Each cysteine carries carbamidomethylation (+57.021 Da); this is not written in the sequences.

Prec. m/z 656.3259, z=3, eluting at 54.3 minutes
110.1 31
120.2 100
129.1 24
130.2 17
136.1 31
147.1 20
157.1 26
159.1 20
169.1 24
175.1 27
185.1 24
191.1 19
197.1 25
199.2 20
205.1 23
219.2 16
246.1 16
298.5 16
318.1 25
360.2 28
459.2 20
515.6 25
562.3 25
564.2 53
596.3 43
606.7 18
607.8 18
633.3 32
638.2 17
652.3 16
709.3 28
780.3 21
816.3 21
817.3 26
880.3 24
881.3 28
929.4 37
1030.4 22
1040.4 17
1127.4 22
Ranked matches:
  TGGTVVHGTTEFFATNATR (confidence 0.99)
Molecular formula: C85H131N25O29 | Cleavages seen: 8 of 18 | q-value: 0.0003 | From protein: Uncharacterized protein (SPN3US_0099, G5DEJ2) | Residues: 49-67 | Organism: Salmonella phage | Residues whose order the peaks leave open: T1-G2, G3-H7, T9-E11, T15-T18
Annotation:
175.1	y(1) +R
562.3	y(5)
633.3	y(6) +A
780.3	y(7) +F
159.1	b(2) +TG
652.3	b(7)
709.3	b(8) +G
1040.4	b(11) +TTE
157.1	y(1)-18
110.1	imm(H)
120.2	imm(F)

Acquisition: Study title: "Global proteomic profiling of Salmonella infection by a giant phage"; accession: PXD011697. Species: Salmonella phage SPN3US. Experimental condition: material: cells; medium: M9CA medium with glucose. Proteins were proteolysed with trypsin. Acquired on Orbitrap Fusion Lumos. The fragment scans are low resolution (about ±0.5 m/z).